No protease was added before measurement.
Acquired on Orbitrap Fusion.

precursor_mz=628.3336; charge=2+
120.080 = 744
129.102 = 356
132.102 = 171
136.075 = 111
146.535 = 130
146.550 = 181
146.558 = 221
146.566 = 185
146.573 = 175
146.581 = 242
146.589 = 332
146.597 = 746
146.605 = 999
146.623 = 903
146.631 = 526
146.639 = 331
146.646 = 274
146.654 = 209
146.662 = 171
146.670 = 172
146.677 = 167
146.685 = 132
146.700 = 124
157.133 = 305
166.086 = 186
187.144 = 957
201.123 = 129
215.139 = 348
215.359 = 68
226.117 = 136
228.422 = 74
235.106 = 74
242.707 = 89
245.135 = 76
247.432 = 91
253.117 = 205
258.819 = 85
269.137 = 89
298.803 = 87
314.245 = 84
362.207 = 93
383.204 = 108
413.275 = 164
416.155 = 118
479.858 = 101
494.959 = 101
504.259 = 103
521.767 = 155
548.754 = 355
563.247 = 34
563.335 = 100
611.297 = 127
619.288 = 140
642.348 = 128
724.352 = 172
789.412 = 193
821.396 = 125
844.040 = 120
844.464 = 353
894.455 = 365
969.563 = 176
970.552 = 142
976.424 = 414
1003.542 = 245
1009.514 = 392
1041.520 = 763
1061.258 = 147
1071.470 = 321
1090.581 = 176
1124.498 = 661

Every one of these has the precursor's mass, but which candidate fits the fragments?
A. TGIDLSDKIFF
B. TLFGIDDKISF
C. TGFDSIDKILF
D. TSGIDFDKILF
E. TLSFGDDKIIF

Which one? B, TLFGIDDKISF.

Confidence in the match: 0.99
Marked peaks: imm(F) = 120.080, y1 = 166.086, a2 = 187.144, b2 = 215.139, y2-18 = 235.106, y2 = 253.117, b3 = 362.207, y6 = 724.352, y8 = 894.455, b9 = 1003.542, y9 = 1041.520, b10 = 1090.581